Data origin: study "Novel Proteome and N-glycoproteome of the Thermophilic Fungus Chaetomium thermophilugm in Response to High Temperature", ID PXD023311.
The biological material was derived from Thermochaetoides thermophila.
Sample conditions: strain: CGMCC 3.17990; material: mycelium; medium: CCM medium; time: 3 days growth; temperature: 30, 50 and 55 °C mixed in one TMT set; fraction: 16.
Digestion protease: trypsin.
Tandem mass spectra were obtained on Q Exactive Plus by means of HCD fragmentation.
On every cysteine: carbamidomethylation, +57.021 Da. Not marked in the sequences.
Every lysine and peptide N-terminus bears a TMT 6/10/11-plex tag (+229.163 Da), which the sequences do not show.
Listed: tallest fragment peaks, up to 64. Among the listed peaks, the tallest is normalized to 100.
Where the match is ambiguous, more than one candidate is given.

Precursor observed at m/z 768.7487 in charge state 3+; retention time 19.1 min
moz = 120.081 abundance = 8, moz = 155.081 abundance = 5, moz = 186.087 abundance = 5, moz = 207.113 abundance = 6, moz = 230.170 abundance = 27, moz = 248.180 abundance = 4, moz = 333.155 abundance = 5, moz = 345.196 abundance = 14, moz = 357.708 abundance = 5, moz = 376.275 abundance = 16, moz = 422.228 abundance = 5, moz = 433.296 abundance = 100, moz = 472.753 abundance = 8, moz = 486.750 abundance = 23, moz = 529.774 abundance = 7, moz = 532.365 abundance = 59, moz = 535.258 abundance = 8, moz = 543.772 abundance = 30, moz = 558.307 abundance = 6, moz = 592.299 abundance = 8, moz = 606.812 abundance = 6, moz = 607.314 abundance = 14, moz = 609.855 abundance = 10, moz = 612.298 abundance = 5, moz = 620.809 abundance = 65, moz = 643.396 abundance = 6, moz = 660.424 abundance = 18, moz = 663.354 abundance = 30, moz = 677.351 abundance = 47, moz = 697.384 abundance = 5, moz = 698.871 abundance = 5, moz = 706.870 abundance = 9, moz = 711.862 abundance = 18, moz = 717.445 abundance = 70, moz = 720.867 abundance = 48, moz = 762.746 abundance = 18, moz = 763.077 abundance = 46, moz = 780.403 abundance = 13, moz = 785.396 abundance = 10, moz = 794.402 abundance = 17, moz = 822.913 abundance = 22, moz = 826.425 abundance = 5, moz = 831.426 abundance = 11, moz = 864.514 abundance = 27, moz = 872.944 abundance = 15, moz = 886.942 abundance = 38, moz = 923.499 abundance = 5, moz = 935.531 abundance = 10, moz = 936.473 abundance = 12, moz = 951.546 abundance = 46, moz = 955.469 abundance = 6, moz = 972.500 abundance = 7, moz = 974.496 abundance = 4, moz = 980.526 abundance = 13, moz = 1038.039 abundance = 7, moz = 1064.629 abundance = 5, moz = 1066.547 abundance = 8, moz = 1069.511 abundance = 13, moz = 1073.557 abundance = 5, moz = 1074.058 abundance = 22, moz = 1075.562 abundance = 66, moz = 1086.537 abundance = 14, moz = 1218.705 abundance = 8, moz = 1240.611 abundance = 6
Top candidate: DNVREENPGISFGQVGK
Assignment confidence: firm, 99%
Other contenders: nothing close
Modifications: only the fixed ones
Chemical formula: C94[13C]8H164N26[15N]2O32
Calculated monoisotopic mass: 2303.2276 Da
Explained intensity: 79%
Bond coverage: 16 of 16
Species: Chaetomium thermophilum
Annotated peaks: imm F (120.08), PG internal (155.08), GQ internal (186.09), intact tag (230.17), FGQ internal (333.16), b1 (345.20), b4++ (357.71), y1 (376.28), b5++ (422.23), y2 (433.30), b6++ (486.75), y3 (532.37), b7-NH3++ (535.26), b7++ (543.77), b3 (558.31), b8++ (592.30), y10++ (609.86), b9-NH3++ (612.30), b9++ (620.81), y4-NH3 (643.40), y4 (660.42), b10++ (677.35), b4-NH3 (697.38), b11-H2O++ (711.86), y5 (717.45), b11++ (720.87), precursor-H2O+++ (762.75), precursor-NH3+++ (763.08), b12-H2O++ (785.40), b12++ (794.40), b13++ (822.91), b5-NH3 (826.43), y6 (864.51), b14++ (886.94), y15++ (923.50), b15++ (936.47), y7 (951.55), b6-NH3 (955.47), b6 (972.50), y16++ (980.53), y8 (1064.63), b7-NH3 (1069.51), b7 (1086.54), y10 (1218.71), b9 (1240.61)